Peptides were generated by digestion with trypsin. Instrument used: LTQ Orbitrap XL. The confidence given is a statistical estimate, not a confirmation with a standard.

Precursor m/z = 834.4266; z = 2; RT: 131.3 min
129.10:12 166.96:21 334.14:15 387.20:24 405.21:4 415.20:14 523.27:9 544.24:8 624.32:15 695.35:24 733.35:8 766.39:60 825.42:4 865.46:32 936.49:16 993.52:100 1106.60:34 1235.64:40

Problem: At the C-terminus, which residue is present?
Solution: The residue is arginine (R).

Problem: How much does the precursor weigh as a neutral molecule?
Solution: 1666.839 Da; that is (m/z − 1.00728) times 2.

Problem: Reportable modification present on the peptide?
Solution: None.

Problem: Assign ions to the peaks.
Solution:
y5	523.27
y6	624.32
y7	695.35
y8	766.39
y9	865.46
y10	936.49
y11	993.52
y12	1106.60
y13	1235.64
b3	334.14
b4-18	415.20
b5-18	544.24
p-18^2	825.42

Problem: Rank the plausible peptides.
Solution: EFGVELGAVAATGPHGR
How sure: firm, 99%